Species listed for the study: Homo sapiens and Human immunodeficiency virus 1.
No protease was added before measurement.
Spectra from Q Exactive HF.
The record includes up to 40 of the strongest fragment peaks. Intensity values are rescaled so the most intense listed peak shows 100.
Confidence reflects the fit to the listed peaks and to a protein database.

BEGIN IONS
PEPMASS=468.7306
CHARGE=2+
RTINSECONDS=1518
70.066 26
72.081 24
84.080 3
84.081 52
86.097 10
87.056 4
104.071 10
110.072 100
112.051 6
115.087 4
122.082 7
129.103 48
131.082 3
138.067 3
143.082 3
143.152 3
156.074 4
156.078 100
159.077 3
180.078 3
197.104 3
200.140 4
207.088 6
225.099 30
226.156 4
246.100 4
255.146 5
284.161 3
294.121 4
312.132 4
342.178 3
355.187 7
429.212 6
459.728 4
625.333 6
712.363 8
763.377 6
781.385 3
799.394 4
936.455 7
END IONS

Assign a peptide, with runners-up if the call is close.
HSSPVSSVH [99%]

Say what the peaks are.
- 156.078: y1
- 110.072: immonium H
- 225.099: b2
- 70.066: immonium P
- 72.081: immonium V
- 712.363: y7
- 936.455: precursor
- 625.333: y6
- 763.377: b8-H2O
- 207.088: b2-H2O
- 429.212: y4
- 255.146: y2
- 294.121: b3-H2O
- 459.728: precursor-H2O++
- 312.132: b3
- 799.394: y8
- 781.385: b8
- 284.161: internal SPV
- 138.067: y1-H2O
- 342.178: y3
- 197.104: a2

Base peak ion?
The peak at m/z 156.078 is y1: the last residue (H), charge 1+.

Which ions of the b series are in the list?
b2, b3 and b8.

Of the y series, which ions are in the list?
y1, y2, y3, y4, y6, y7 and y8.